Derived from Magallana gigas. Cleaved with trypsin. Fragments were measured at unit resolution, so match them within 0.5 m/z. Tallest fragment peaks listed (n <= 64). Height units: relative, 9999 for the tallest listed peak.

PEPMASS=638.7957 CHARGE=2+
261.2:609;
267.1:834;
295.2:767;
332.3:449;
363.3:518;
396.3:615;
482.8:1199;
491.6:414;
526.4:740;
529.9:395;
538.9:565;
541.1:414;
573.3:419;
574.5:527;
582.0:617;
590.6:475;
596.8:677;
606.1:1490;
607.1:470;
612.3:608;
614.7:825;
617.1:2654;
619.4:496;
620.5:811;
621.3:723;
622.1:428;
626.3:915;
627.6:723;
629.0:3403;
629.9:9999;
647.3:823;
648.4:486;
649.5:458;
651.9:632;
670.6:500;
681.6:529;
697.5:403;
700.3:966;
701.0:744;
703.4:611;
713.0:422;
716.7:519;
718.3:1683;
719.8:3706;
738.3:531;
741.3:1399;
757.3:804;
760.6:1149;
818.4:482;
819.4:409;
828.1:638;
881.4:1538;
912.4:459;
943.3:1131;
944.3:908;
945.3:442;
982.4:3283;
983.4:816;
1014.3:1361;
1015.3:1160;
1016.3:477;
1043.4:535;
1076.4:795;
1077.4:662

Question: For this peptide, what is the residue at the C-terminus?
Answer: Residue: lysine (K).

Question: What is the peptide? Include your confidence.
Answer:
1. MYTYADQAVSK	99%

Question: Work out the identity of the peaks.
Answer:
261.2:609 ?;
267.1:834 a2;
295.2:767 ?;
332.3:449 ?;
363.3:518 ?;
396.3:615 ?;
482.8:1199 y9-H2O++;
491.6:414 ?;
526.4:740 ?;
529.9:395 ?;
538.9:565 ?;
541.1:414 b4-H2O;
573.3:419 y10++;
574.5:527 ?;
582.0:617 ?;
590.6:475 ?;
596.8:677 ?;
606.1:1490 ?;
607.1:470 ?;
612.3:608 ?;
614.7:825 ?;
617.1:2654 ?;
619.4:496 ?;
620.5:811 ?;
621.3:723 ?;
622.1:428 ?;
626.3:915 ?;
627.6:723 ?;
629.0:3403 ?;
629.9:9999 parent-H2O++;
647.3:823 y6;
648.4:486 ?;
649.5:458 ?;
651.9:632 ?;
670.6:500 ?;
681.6:529 ?;
697.5:403 ?;
700.3:966 y7-H2O;
701.0:744 ?;
703.4:611 ?;
713.0:422 ?;
716.7:519 ?;
718.3:1683 y7;
719.8:3706 ?;
738.3:531 ?;
741.3:1399 ?;
757.3:804 ?;
760.6:1149 ?;
818.4:482 ?;
819.4:409 ?;
828.1:638 ?;
881.4:1538 y8;
912.4:459 ?;
943.3:1131 ?;
944.3:908 ?;
945.3:442 ?;
982.4:3283 y9;
983.4:816 y9 isotope;
1014.3:1361 ?;
1015.3:1160 ?;
1016.3:477 ?;
1043.4:535 b9;
1076.4:795 ?;
1077.4:662 ?